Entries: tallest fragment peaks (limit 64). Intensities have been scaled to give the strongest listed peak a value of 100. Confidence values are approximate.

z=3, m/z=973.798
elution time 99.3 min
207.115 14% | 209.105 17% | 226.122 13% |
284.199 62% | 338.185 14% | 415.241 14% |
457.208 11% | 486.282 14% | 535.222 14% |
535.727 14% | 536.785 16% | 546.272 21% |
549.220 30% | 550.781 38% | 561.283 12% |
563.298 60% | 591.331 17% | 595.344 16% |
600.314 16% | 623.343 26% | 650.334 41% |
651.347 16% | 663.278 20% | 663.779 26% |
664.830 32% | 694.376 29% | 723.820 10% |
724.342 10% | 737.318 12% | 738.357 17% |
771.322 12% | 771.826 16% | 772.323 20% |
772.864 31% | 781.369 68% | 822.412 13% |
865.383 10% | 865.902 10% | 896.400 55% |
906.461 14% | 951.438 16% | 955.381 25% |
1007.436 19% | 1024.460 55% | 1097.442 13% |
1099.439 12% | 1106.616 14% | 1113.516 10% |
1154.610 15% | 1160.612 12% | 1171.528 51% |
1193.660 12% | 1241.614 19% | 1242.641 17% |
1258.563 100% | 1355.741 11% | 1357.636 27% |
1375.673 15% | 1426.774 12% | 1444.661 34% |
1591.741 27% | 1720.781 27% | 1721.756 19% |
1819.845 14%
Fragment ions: {"338.185": "y2+", "563.298": "y4+", "650.334": "y5+", "781.369": "y6+", "896.400": "y7+", "1024.460": "y8+", "1171.528": "y9+", "1258.563": "y10+", "1357.636": "y11+", "1444.661": "y12+", "1591.741": "y13+", "1720.781": "y14+", "1819.845": "y15+", "1113.516": "y18++", "284.199": "b3+", "415.241": "b4+", "486.282": "b5+", "623.343": "b6+", "694.376": "b7+", "906.461": "b9+", "550.781": "b10++", "600.314": "b11++", "664.830": "b12++", "738.357": "b13++", "546.272": "y4-NH3+", "1007.436": "y8-NH3+", "822.412": "b15-H2O++", "595.344": "a6+", "209.105": "internal-AH", "226.122": "internal-PQ"}
Proposed peptide: AIVMAHAPDH[Carbamidomethyl]VEFSVSFQDMSPQYR
Est. probability: 0.75
Neutral mass: 2918.372 Da

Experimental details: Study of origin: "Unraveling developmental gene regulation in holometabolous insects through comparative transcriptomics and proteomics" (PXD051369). The sample comes from Bombyx mori. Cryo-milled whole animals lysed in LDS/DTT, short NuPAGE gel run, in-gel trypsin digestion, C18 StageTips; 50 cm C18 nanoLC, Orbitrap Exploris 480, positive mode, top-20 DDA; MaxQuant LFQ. Peptides were produced with trypsin as the protease. Instrument = Orbitrap Exploris 480; fragmentation = HCD.